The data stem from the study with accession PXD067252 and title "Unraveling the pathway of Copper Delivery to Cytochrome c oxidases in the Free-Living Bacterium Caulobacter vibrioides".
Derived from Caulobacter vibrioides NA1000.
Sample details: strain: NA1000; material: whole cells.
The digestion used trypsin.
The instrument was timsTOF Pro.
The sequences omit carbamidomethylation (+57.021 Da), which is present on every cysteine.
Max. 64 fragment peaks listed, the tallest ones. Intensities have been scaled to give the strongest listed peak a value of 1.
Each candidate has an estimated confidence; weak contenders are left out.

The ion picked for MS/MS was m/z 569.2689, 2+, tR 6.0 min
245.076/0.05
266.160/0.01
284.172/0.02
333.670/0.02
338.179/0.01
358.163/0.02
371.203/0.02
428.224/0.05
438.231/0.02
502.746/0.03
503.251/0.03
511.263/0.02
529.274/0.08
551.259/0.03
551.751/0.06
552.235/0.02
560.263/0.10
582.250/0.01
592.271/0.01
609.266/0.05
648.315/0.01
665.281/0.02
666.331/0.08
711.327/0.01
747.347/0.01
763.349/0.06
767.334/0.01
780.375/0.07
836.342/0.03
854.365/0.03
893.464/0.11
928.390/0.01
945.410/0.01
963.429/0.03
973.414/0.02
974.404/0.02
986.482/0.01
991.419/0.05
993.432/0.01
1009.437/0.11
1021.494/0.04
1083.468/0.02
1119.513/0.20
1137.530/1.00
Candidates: {"DELNHTGSHK": 0.99}
Mods: none
Molecular formula: C46H72N16O18
Monoisotopic mass: 1136.5210 Da
Precursor error: +1.9 ppm
Intensity explained: 77%
Protein match: Tryptophan synthase beta chain (trpB, P12290)
Position in protein: 90-99
Neutral mass: 1136.523 Da
Assignments: precursor = 1137.530, y8 = 893.464, precursor-18^2 = 560.263, y5 = 529.274, y6 = 666.331, y7 = 780.375, y7-17 = 763.349, b2 = 245.076, y4 = 428.224, b9 = 991.419, b5 = 609.266, b8 = 854.365, y9-18^2 isotope = 503.251, b8-18 = 836.342, a9 = 963.429, y9-18^2 = 502.746, b9-17 = 974.404, b3 = 358.163, y8-18^2 = 438.231, y6^2 = 333.670, y2 = 284.172, b9-18 = 973.414, y5-18 = 511.263, y3 = 371.203, y6-18 = 648.315, y2-18 = 266.160, b7 = 767.334